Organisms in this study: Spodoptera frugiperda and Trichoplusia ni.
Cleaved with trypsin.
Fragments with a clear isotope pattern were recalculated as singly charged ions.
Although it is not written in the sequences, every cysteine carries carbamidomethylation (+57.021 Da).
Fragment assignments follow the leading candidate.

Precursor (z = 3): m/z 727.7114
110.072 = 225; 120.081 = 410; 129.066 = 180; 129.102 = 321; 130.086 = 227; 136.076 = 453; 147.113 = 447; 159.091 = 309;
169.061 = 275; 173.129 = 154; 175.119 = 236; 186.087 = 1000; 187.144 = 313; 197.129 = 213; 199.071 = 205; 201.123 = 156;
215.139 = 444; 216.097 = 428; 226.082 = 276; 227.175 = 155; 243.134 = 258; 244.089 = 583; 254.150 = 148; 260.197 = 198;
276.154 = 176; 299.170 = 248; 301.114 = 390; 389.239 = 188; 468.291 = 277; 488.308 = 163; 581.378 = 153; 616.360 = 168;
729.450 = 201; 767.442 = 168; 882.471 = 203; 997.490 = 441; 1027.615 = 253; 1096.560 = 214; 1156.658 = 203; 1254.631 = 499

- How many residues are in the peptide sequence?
  The peptide has 20 residues.

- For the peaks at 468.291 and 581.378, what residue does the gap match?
  Subtraction gives 113.087, which matches the residue mass of leucine or isoleucine (L/I) (113.084).

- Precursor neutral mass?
  By the relation M = (m/z − 1.00728) × 3, M is 2180.112 Da.

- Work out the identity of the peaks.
    110.072 immonium H
  129.102 y1-H2O
  130.086 y1-NH3
  147.113 y1
  159.091 immonium W
  173.129 internal-TV-CO
  187.144 internal-LT-CO
  197.129 internal-LT-H2O
  201.123 internal-TV
  215.139 internal-LT
  216.097 a2
  226.082 b2-H2O
  227.175 internal-IL
  243.134 internal-EL
  244.089 b2
  260.197 y2
  301.114 b3
  468.291 y4
  581.378 y5
  767.442 y7
  882.471 y8
  997.490 y9
  1096.560 y10
  1254.631 y12

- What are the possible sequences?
  NEGWILTLGTVDDGELHALK 99%

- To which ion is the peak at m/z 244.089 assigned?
  The signal at m/z 244.089 corresponds to b2, namely the first 2 residues (NE), charge 1+.

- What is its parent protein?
  U5 small nuclear ribonucleoprotein 200 kDa helicase (LOC118278145, A0A9R0E0K4, Spodoptera frugiperda), residues 2101 to 2120; it is shared, with other genes numbering 1.

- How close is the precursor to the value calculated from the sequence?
  We calculate m/z 727.7111, so the error is +0.5 ppm.